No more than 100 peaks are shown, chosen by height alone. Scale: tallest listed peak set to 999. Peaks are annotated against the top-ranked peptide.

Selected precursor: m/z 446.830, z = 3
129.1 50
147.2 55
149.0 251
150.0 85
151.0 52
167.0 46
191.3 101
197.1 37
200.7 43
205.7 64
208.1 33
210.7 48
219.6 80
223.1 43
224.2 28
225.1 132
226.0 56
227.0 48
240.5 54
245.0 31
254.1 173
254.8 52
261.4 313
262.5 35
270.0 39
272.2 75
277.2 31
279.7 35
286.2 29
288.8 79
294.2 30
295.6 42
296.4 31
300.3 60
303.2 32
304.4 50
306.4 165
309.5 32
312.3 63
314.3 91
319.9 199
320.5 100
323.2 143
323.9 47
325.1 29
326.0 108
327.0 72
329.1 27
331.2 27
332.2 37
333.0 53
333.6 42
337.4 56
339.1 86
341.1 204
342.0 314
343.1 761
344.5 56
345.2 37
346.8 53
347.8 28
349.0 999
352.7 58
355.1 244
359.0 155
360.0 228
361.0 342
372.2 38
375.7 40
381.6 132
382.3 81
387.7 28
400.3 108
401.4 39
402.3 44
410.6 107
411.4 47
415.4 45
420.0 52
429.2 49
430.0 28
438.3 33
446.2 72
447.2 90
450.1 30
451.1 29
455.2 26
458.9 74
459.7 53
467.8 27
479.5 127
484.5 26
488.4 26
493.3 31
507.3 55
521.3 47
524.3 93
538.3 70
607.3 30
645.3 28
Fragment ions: none made
Peptide call: no peptide assigned
Precursor neutral mass: 1337.468 Da

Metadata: Derived from Mus musculus. Instrument = Orbitrap Fusion Lumos. MS2 resolution: low (0.5 m/z tolerance).